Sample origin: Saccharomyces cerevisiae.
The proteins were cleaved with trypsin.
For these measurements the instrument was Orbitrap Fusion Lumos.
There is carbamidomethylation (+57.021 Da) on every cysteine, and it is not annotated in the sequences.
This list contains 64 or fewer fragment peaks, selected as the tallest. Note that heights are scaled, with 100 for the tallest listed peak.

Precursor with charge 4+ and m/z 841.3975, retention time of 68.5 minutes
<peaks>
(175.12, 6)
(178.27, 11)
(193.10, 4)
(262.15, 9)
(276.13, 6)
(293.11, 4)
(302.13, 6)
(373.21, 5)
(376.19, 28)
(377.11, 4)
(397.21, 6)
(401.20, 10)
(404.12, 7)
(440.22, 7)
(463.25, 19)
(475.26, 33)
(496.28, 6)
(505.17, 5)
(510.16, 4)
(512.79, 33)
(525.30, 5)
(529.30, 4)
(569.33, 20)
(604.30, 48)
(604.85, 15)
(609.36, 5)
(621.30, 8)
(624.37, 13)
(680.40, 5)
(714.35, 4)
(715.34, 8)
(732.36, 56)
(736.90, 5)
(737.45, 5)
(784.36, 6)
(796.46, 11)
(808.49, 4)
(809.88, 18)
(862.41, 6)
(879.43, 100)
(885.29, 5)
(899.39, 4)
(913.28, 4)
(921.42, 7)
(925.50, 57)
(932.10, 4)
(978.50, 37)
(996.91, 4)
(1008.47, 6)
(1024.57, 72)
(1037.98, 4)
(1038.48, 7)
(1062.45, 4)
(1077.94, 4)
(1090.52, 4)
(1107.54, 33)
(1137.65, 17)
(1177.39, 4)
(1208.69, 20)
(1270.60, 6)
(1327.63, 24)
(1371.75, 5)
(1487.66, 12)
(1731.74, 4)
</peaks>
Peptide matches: {"VSDVKPAVEVIAYTCDQCGYEVFQEVNSR": 0.99}
Modified residues: only the fixed ones | Chemical formula: C145H224N38O50S2 | Calculated monoisotopic mass: 3361.5595 Da | Bonds covered: 22 of 28 | Protein match: DNA replication licensing factor MCM7 (MCM7, P38132) | Protein's organism: Saccharomyces cerevisiae | Measured neutral mass: 3361.561 Da
Ion assignments: y1+ 175.12, y2+ 262.15, y3+ 376.19, y4+ 475.26, y5+ 604.30, y6+ 732.36, y7+ 879.43, y7++ 440.22, y8+ 978.50, y9+ 1107.54, y10+ 1270.60, y11+ 1327.63, y12+ 1487.66, y17++ 1077.94, b3+ 302.13, b4+ 401.20, b5+ 529.30, b8+ 796.46, b9+ 925.50, b9++ 463.25, b10+ 1024.57, b10++ 512.79, b11+ 1137.65, b11++ 569.33, b12+ 1208.69, b12++ 604.85, b13+ 1371.75, b14++ 736.90, y6-H2O+ 714.35, y6-NH3+ 715.34, y7-NH3+ 862.41, y9-NH3+ 1090.52, b19-H2O++ 1037.98, b19-NH3++ 1038.48, a4+ 373.21, int(FQ) 276.13, int(YE) 293.11, int(TCD) 377.11, int(PAVE) 397.21, int(CDQ) 404.12, int(PAVEV) 496.28, int(TCDQ) 505.17, int(CGYE) 510.16, int(PAVEVI) 609.36